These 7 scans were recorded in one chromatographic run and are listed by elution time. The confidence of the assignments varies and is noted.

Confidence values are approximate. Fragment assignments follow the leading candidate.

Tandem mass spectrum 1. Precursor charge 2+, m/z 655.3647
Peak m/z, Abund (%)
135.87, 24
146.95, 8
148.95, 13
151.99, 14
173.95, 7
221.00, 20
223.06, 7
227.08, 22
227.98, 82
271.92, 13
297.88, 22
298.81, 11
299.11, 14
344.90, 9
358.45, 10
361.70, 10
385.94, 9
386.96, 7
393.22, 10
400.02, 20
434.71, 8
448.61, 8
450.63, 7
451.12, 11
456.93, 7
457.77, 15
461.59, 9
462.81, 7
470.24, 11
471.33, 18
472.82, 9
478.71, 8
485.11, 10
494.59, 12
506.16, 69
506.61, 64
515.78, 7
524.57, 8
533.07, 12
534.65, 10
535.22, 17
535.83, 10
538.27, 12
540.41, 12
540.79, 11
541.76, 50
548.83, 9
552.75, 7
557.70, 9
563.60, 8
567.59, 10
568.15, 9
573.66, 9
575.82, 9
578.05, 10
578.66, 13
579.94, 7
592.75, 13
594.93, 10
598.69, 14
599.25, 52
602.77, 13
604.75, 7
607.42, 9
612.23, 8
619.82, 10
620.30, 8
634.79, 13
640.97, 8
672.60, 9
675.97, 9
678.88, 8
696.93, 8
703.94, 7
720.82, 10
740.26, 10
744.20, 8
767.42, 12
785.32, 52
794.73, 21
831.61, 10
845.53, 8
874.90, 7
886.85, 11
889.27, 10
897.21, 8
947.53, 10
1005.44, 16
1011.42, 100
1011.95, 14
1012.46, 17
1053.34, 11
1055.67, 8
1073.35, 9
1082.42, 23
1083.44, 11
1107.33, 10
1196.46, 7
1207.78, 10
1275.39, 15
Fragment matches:
271.92,y2 +PR
1011.42,y10
506.16,y10++
1082.42,y11 +A
541.76,y11++
1196.46,y12 +N
599.25,y12++
227.98,b2 +LN
451.12,b5-H2O
1083.44,y11 isotope
Candidates, best first:
1. LNAAVQAALADPR [80%]
2. none of these [20%]

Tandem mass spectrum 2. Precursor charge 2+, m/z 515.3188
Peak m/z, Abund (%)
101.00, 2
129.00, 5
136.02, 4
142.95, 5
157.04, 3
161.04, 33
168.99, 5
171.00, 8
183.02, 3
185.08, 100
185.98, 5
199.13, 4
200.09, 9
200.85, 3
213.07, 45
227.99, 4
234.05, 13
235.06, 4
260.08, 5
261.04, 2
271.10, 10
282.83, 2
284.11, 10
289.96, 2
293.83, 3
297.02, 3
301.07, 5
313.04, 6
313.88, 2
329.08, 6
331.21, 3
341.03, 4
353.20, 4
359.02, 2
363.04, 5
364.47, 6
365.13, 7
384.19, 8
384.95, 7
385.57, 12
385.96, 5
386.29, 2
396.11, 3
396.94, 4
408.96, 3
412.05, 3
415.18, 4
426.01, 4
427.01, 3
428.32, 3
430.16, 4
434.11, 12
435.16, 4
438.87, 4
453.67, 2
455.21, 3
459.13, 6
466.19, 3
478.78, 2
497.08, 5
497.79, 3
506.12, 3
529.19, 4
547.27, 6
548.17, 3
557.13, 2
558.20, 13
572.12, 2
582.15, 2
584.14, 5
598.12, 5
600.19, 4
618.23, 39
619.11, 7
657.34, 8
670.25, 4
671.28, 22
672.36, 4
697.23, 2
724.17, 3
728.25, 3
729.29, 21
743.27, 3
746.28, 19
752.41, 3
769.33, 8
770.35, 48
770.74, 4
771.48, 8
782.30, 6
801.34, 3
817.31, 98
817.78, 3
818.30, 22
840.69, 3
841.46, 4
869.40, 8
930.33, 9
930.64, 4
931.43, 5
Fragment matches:
161.04,y2 +AA
260.08,y3 +V
359.02,y4 +V
430.16,y5 +A
817.31,y9
930.33,y10 +L
213.07,b2 +VL
600.19,b6
671.28,b7 +A
770.35,b8 +V
385.57,b8++
869.40,b9 +V
142.95,y2-H2O
752.41,b8-H2O
185.08,a2
672.36,b7 isotope
Candidates, best first:
1. VLKTTGAVVAA [99%]
Modifications: none
Chemical formula: C46H84N12O14

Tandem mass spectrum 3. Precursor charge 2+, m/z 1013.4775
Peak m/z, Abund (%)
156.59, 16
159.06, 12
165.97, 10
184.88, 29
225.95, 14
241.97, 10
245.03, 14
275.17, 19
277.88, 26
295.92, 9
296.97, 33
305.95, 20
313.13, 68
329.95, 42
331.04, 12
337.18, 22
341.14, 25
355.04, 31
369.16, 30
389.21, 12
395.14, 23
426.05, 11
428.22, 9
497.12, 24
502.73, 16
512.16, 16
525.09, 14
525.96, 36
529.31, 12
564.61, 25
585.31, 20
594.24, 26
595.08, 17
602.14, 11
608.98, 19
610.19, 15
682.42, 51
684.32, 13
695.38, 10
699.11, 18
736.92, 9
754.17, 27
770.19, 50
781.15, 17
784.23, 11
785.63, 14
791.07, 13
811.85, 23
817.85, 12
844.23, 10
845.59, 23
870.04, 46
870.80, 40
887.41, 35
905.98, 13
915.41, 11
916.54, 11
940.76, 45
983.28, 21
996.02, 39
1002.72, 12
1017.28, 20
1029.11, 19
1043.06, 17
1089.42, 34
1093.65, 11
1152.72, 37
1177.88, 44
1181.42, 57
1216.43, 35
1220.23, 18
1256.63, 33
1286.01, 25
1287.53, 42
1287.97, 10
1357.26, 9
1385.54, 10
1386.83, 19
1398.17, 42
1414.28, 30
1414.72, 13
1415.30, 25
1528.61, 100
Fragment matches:
602.14,y6
844.23,y9 +NGA
915.41,y10 +A
1414.72,y16
428.22,b4
585.31,y6-NH3
225.95,b2-H2O
313.13,b3-H2O
594.24,b6-H2O
Candidates, best first:
1. DQSPALGAAQGDANGASAAEPK [90%]
Modifications: none
Chemical formula: C82H132N26O34

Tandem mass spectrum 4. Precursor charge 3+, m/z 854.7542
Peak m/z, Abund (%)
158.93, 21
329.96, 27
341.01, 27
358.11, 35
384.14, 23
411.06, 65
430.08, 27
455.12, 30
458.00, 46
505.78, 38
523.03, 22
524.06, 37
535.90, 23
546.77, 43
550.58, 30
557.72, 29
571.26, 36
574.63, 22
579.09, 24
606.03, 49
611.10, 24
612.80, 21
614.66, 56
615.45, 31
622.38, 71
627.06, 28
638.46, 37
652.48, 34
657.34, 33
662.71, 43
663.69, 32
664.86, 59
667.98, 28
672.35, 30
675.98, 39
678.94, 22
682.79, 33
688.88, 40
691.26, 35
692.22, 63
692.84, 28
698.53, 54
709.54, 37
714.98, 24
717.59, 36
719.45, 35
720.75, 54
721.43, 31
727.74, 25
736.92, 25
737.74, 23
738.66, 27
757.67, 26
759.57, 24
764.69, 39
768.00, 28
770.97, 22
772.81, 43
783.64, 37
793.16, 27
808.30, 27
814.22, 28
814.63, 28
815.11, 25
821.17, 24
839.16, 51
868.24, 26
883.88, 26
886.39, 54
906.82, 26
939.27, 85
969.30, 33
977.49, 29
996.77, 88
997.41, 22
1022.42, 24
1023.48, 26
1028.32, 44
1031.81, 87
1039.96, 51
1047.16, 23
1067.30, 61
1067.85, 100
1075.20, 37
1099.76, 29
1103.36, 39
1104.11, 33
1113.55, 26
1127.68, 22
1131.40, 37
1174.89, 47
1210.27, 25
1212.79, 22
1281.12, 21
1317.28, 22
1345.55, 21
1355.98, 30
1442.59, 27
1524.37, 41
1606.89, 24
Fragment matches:
606.03,y6
821.17,y9 +AGS
768.00,y16++
839.16,y18++ +AA
996.77,y21++ +DLS
664.86,y21+++
1031.81,y22++ +A
1067.85,y23++ +A
1103.36,y24++ +A
1131.40,y25++ +G
1174.89,y26++ +S
783.64,y26+++
1210.27,y27++ +A
358.11,b5
571.26,b8 +AAA
886.39,b11 +DLS
1028.32,b13 +AA
550.58,b14++ +A
906.82,b21++
868.24,b11-H2O
329.96,a5
411.06,y9++ or b6-H2O
939.27,y20++ or b12-H2O
Candidates, best first:
1. AAASGAAADLSAAADKAKAEAGSAMADAK [99%]
Modifications: none
Chemical formula: C104H176N32O41S

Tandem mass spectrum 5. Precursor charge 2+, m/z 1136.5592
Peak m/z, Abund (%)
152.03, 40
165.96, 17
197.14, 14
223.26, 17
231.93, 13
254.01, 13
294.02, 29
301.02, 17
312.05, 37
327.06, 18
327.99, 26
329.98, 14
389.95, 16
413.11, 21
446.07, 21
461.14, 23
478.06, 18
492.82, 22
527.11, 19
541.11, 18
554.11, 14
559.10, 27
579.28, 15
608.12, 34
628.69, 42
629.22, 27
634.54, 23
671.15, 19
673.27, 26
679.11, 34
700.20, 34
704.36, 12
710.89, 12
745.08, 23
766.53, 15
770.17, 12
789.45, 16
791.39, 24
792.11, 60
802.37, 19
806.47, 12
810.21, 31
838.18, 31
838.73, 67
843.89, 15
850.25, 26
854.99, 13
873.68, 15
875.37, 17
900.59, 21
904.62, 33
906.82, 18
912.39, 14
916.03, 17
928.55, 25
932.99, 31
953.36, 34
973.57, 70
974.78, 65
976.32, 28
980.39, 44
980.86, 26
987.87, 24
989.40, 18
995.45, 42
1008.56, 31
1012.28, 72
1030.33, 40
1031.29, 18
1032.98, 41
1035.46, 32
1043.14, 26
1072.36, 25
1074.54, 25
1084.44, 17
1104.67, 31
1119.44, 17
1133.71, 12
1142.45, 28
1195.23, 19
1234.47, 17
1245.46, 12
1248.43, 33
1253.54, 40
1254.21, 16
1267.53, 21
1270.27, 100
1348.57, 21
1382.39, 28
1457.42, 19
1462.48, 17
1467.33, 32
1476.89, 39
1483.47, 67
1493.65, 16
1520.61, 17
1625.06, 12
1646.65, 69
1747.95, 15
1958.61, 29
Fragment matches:
389.95,y4
461.14,y5 +A
673.27,y7 +PD
1043.14,y11
1142.45,y12 +V
1270.27,y13 +Q
1483.47,y15 +NV
1646.65,y16 +Y
559.10,y6-NH3
608.12,b7-H2O
875.37,a9
Candidates, best first:
1. GGAEPLTYNVQVDAIAPDADGAK [90%]
Modifications: none
Chemical formula: C98H154N26O36

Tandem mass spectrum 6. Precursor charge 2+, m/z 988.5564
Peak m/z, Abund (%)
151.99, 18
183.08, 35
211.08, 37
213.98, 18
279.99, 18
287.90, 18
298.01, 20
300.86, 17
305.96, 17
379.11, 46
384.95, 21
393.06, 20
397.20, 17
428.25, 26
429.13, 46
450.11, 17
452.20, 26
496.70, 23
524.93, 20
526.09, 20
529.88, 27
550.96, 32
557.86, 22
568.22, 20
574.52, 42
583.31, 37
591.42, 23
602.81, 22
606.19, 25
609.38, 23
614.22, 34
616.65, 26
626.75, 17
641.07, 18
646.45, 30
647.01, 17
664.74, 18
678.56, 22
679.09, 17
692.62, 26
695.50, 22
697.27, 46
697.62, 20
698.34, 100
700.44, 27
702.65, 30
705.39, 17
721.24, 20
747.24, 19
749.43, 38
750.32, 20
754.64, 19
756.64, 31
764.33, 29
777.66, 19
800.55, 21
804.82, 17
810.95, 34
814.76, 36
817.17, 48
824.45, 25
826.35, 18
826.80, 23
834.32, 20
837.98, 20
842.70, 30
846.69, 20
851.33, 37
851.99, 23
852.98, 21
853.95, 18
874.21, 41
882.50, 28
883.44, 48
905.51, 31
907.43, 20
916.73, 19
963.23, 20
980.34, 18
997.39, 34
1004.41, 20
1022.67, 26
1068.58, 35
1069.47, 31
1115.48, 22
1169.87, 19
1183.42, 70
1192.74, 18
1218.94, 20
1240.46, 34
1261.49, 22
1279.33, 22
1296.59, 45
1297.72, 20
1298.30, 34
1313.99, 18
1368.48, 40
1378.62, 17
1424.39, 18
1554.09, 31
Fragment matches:
428.25,y4
697.27,y7 +PTA
826.35,y8 +E
883.44,y9 +G
997.39,y10 +N
1068.58,y11 +A
1183.42,y12 +D
1296.59,y13 +L
882.50,y18++
609.38,b6
591.42,b6-H2O
1261.49,b13-H2O
1297.72,y13 isotope
Candidates, best first:
1. VLPLSVALDANGEPTAPLAK [99%]
Modifications: none
Chemical formula: C89H150N22O28

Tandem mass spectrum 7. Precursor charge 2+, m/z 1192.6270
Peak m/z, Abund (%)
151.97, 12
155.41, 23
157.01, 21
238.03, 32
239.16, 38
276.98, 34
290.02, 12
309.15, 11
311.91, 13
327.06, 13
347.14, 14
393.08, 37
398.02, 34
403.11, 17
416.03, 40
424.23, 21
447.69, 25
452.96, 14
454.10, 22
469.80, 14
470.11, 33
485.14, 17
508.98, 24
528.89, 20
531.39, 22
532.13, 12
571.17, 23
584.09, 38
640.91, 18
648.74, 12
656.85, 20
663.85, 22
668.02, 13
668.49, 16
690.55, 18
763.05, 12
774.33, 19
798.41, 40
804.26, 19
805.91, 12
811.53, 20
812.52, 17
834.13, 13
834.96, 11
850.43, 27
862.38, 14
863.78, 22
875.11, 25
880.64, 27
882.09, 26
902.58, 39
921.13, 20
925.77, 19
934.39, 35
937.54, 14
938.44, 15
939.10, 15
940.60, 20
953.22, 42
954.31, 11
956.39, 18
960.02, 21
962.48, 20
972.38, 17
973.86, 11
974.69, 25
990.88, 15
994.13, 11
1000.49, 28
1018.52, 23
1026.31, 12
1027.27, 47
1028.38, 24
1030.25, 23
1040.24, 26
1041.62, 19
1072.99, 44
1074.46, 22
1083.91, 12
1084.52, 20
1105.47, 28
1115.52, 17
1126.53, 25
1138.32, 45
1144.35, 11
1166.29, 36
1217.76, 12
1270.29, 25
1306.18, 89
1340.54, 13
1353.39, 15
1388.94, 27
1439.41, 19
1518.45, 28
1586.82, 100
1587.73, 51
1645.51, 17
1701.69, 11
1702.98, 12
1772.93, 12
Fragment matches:
416.03,y4
956.39,y9
1027.27,y10 +A
1126.53,y11 +V
1388.94,y13 +YV
1586.82,y15 +PT
1701.69,y16 +D
1772.93,y17 +A
798.41,b8
157.01,y1-H2O
485.14,y5-H2O
938.44,y9-H2O
1340.54,b13-NH3
1028.38,y10 isotope
1587.73,y15 isotope
Candidates, best first:
1. TLNPDAADPTYVVALNLLSGSPR [90%]
Modifications: none
Chemical formula: C105H170N28O35

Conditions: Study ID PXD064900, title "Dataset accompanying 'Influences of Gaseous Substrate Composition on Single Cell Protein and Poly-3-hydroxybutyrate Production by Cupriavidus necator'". The analysed material came from Cupriavidus necator H16. Recorded for this sample: strain: H16 (ATCC 17699); material: cell pellet; medium: defined minimal medium DSM 55 modified. Peptides were produced with trypsin as the protease. Mass spectrometer: Orbitrap Fusion Lumos. Fragment masses are of low resolution, good to about 0.5 m/z.